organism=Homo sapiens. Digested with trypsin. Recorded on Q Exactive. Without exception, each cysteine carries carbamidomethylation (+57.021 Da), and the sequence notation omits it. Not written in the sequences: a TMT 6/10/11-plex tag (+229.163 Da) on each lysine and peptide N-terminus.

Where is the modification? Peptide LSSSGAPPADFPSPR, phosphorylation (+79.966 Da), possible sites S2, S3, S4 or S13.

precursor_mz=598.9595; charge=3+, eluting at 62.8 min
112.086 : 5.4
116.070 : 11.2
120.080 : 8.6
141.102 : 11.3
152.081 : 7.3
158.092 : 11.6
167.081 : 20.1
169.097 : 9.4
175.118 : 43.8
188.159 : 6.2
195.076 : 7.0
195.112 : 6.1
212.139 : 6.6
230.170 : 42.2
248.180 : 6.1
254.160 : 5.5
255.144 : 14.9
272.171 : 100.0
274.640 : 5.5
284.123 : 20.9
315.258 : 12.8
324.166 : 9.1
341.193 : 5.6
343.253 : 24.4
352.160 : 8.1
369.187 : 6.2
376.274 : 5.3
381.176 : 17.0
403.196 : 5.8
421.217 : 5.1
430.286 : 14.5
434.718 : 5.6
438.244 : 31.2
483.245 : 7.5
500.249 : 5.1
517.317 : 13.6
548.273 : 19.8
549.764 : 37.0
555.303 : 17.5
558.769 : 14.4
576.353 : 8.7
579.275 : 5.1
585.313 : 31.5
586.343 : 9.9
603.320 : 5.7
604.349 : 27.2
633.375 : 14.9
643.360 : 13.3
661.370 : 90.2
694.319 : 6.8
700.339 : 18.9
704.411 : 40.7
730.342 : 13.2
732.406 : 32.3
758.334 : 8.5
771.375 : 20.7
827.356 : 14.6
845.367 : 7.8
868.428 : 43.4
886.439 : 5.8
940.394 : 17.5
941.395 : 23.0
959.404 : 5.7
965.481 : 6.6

S13 is the site: LSSSGAPPADFPS[Phospho]PR. Putting the modification on S13 matches b4 at 604.349, b5 at 661.370 and b6 at 732.406; putting it on S4 does not. A modification at S13 accounts for b4 at 604.349, b5 at 661.370 and b6 at 732.406, whereas one at S3 does not. Localization to S13 is in line with b4 at 604.349, b5 at 661.370 and b6 at 732.406; localization to S2 is not.

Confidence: 0.99
Fragment annotation:
| m/z | ion |
|---|---|
| 112.086 | immonium R-17 |
| 120.080 | immonium F |
| 141.102 | internal-AP-28 |
| 158.092 | y1-17 |
| 169.097 | internal-AP |
| 175.118 | y1 |
| 195.112 | internal-PP |
| 230.170 | cleaved tag |
| 254.160 | y2-18 |
| 255.144 | y2-17 |
| 272.171 | y2 |
| 284.123 | internal-PAD |
| 315.258 | a1 |
| 341.193 | y3-98 |
| 343.253 | b1 |
| 381.176 | internal-PPAD |
| 430.286 | b2 |
| 434.718 | y8-98^2 |
| 438.244 | y4-98 |
| 483.245 | y9-98^2 |
| 517.317 | b3 |
| 576.353 | a4 |
| 585.313 | y5-98 |
| 586.343 | b4-18 |
| 604.349 | b4 |
| 633.375 | a5 |
| 643.360 | b5-18 |
| 661.370 | b5 |
| 700.339 | y6-98 |
| 704.411 | a6 |
| 732.406 | b6 |
| 771.375 | y7-98 |
| 868.428 | y8-98 |
| 965.481 | y9-98 |